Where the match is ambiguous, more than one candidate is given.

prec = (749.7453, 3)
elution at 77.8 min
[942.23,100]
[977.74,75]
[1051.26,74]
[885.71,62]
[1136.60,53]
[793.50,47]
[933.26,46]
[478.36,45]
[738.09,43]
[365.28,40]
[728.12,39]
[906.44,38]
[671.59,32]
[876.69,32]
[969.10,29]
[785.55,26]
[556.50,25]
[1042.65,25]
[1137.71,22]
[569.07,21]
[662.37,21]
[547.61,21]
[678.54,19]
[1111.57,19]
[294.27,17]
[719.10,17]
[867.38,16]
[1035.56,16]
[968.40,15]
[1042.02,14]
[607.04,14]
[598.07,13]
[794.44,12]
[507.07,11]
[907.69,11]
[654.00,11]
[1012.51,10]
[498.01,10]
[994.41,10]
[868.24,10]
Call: ELDDKLANLVTEIDSLIAFK (very strong)
Calculated monoisotopic mass: 2246.2046 Da
Precursor mass error: +4.2 ppm
Backbone bonds with an ion: 10 of 19
Precursor neutral mass: 2246.214 Da
Residues the ladder does not order: E1-L9, S15-L16
Peaks accounted for:
294.27: y_2
365.28: y_3
478.36: y_4
678.54: y_6
793.50: y_7
906.44: y_8
1035.56: y_9
1136.60: y_10
569.07: y_10^2
1012.51: b_9
507.07: b_9^2
1111.57: b_10
556.50: b_10^2
607.04: b_11^2
671.59: b_12^2
728.12: b_13^2
885.71: b_16^2
942.23: b_17^2
977.74: b_18^2
1051.26: b_19^2
547.61: b_10-H2O^2
598.07: b_11-H2O^2
662.37: b_12-H2O^2
719.10: b_13-H2O^2
876.69: b_16-H2O^2
933.26: b_17-H2O^2
1042.02: b_19-H2O^2
785.55: b_7 or b_14^2
794.44: y_7 13C
1137.71: y_10 13C

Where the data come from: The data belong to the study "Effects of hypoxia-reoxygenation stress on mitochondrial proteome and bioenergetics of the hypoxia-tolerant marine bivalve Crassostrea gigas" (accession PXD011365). The sample comes from Magallana gigas. The sample: material: gill mitochondria. Protease for the digest: trypsin. Peptide fragmentation: CID. Fragment m/z values are accurate only to about 0.5.